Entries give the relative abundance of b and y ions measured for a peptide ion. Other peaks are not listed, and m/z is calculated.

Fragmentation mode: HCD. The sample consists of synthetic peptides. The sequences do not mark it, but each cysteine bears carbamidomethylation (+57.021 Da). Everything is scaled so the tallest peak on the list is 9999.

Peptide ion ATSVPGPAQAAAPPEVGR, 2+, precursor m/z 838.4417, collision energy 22
[173.092,58] = b2; [175.119,34] = y1; [232.140,183] = y2; [260.124,180] = b3; [359.193,623] = b4; [456.245,49] = b5;
[460.251,10] = y4; [513.267,72] = b6; [557.304,57] = y5; [582.312,78] = y12++; [610.320,14] = b7; [610.823,12] = y13++;
[654.357,2005] = y6; [659.349,9999] = y14++; [681.357,67] = b8; [708.883,358] = y15++; [725.394,334] = y7; [752.399,136] = y16++;
[796.431,212] = y8; [802.923,15] = y17++; [809.415,107] = b9; [867.468,212] = y9; [880.452,93] = b10; [951.489,126] = b11;
[995.527,114] = y10; [1022.527,623] = b12; [1066.564,10] = y11; [1119.579,21] = b13; [1163.617,144] = y12; [1220.638,145] = y13;
[1317.691,1881] = y14; [1444.743,62] = b16; [1501.765,13] = b17

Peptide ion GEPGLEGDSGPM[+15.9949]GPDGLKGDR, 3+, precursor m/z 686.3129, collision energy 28
[175.119,2018] = y1; [187.071,2327] = b2; [284.124,279] = b3; [290.146,169] = y2; [323.188,2582] = y6++; [341.146,636] = b4;
[347.167,2116] = y3; [429.227,1235] = y8++; [454.230,1932] = b5; [457.738,1918] = y9++; [475.262,1279] = y4; [531.256,207] = y10++;
[579.782,2724] = y11++; [583.272,917] = b6; [588.346,305] = y5; [608.293,2679] = y12++; [645.368,3160] = y6; [651.809,5911] = y13++;
[709.322,1835] = y14++; [737.833,9999] = y15++; [760.395,438] = y7; [802.354,7796] = y16++; [857.448,1804] = y8; [858.896,2618] = y17++;
[887.407,5842] = y18++; [914.469,3464] = y9; [935.934,5433] = y19++; [1061.504,243] = y10; [1158.557,497] = y11; [1302.611,398] = y13

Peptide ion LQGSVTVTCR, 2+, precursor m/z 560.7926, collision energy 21
[175.119,91] = y1; [242.150,6074] = b2; [299.171,575] = b3; [335.150,231] = y2; [368.195,196] = y6++; [386.203,554] = b4;
[436.197,1277] = y3; [485.272,703] = b5; [504.251,1977] = y9++; [535.266,802] = y4; [586.320,164] = b6; [636.313,3064] = y5;
[685.388,256] = b7; [735.382,1187] = y6; [786.436,52] = b8; [822.414,764] = y7; [879.435,9999] = y8; [946.466,26] = b9;
[1007.494,127] = y9

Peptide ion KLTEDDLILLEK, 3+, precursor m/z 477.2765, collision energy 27
[147.113,991] = y1; [242.186,240] = b2; [251.665,755] = y4++; [276.155,1907] = y2; [294.155,62] = b5++; [308.207,746] = y5++;
[343.234,179] = b3; [351.669,175] = b6++; [364.749,100] = y6++; [389.239,3740] = y3; [408.211,168] = b7++; [472.277,376] = b4;
[502.324,9999] = y4; [587.304,893] = b5; [615.408,5580] = y5; [702.330,7685] = b6; [728.492,598] = y6; [815.415,7553] = b7;
[843.519,185] = y7; [928.499,1787] = b8; [1041.583,323] = b9

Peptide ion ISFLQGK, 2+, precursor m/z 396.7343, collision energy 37
[147.113,8261] = y1; [201.123,4365] = b2; [204.134,9999] = y2; [332.193,6684] = y3; [348.192,5761] = b3; [445.277,7436] = y4;
[592.345,3498] = y5; [679.377,5019] = y6

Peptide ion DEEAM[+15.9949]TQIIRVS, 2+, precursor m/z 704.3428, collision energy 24
[106.050,94] = y1; [205.118,980] = y2; [245.077,4072] = b2; [361.219,9999] = y3; [374.119,3452] = b3; [445.157,2450] = b4;
[474.303,4956] = y4; [482.268,287] = y8++; [517.787,513] = y9++; [582.308,1030] = y10++; [587.388,3496] = y5; [592.192,1791] = b5;
[602.287,6586] = b10++; [651.822,1874] = b11++; [693.240,842] = b6; [715.446,2230] = y6; [816.494,3913] = y7; [821.298,955] = b7;
[934.382,1770] = b8; [963.529,2433] = y8; [1034.566,2127] = y9; [1047.466,1437] = b9; [1163.609,649] = y10; [1203.567,521] = b10